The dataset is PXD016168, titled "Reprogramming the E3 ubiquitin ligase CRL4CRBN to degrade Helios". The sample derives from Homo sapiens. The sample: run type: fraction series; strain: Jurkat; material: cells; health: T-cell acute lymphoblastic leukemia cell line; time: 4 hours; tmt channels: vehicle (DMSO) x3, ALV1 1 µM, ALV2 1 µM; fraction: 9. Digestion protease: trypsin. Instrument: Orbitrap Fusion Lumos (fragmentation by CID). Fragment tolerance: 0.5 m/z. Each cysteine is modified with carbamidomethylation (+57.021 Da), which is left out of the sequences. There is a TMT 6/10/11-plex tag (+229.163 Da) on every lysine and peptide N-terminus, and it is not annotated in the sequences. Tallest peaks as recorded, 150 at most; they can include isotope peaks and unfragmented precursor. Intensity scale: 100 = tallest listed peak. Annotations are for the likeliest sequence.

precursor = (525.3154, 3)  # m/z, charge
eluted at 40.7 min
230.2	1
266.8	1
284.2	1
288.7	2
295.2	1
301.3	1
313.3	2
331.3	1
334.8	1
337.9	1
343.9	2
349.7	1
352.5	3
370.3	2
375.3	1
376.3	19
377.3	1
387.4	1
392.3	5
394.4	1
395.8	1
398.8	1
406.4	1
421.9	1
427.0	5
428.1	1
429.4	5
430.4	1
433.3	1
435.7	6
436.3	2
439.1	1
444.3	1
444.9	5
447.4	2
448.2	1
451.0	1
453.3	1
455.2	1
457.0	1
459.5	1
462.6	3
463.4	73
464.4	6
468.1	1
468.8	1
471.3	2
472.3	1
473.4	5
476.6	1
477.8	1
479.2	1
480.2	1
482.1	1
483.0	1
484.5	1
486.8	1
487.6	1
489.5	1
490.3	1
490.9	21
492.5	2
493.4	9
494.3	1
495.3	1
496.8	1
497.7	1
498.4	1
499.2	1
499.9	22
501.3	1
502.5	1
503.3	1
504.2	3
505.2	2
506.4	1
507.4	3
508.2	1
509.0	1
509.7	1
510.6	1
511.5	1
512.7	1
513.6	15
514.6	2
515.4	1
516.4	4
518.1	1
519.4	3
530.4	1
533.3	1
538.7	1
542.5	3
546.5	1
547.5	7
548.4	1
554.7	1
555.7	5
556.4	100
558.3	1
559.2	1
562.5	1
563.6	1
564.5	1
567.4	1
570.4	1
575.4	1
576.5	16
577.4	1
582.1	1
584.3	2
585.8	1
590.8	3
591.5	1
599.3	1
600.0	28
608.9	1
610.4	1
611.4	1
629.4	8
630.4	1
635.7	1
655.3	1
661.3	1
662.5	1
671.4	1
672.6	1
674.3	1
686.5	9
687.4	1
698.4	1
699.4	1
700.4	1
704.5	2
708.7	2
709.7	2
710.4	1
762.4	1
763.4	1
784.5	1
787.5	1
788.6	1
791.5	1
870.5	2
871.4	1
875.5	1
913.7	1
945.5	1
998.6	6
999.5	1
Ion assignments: y1 +K 376.3, y2 +S 463.4, y3 +I 576.5, y4 +Q 704.5, y6^2 +PS 444.9, y7^2 +G 473.4, b2 +AQ 429.4, b4 +VT 629.4, b5 +G 686.5, b6^2 +P 392.3, b7 +S 870.5, b8 +Q 998.6, b8^2 499.9, b9^2 +I 556.4, b10^2 +S 600.0, b7-18^2 427.0, b8-18^2 490.9, b9-18^2 547.5, b10-18^2 590.8, y1 M+1 377.3, b2 M+1 430.4, y2 M+1 464.4, y3 M+1 577.4, b4 M+1 630.4, b5 M+1 687.4, b7 M+1 871.4, b8 M+1 999.5
Potential peptides:
1. AQVTGPSQISK: almost certain, 99%
Formula: C63[13C]8H122N16[15N]2O21 | Theoretical neutral mass: 1572.9241 Da | Bonds covered: 8 of 10 | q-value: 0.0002 | Species: Homo sapiens | Neutral mass: 1572.924 Da | Order not shown by the fragments: A1-Q2, V3-T4